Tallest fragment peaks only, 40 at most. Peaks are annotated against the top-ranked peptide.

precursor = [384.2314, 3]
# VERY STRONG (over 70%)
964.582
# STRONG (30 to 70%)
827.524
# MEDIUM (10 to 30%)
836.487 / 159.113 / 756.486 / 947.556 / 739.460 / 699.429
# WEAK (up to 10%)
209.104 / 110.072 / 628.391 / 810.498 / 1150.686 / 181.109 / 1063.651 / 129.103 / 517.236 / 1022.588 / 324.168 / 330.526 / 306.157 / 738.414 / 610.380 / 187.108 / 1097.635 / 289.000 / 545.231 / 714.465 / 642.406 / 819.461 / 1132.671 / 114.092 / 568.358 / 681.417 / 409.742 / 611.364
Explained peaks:
imm. H 110.072
y1-H2O 129.103
a2 159.113
internal HA-CO 181.109
b2 187.108
internal HA 209.104
b3-H2O 306.157
b3 324.168
internal PSLRR 610.380
y5-NH3 642.406
y6-NH3 739.460
y6 756.486
y7-NH3 810.498
y7 827.524
y8-NH3 947.556
y8 964.582
y9 1063.651
prec 1150.686
Likeliest peptide: SVHAPSLRRK, 0.90
Calculated monoisotopic mass: 1149.6731 Da | Precursor error: -0.6 ppm | Bonds covered: 4 of 9 | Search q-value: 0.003 | Protein: Aurora kinase B (AURKB, Q96GD4) | Location: 222-231 | Species: Homo sapiens | Residues the ladder does not order: P5-K10

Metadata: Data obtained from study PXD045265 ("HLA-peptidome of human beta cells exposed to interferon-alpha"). The sample originates from Homo sapiens. Experimental condition: strain: ECN90 beta-cell line; material: pancreatic beta cells; treatment: interferon-alpha; fraction: even HPLC fractions pool. The samples were not digested with a protease. Tandem mass spectra were obtained on Q Exactive HF.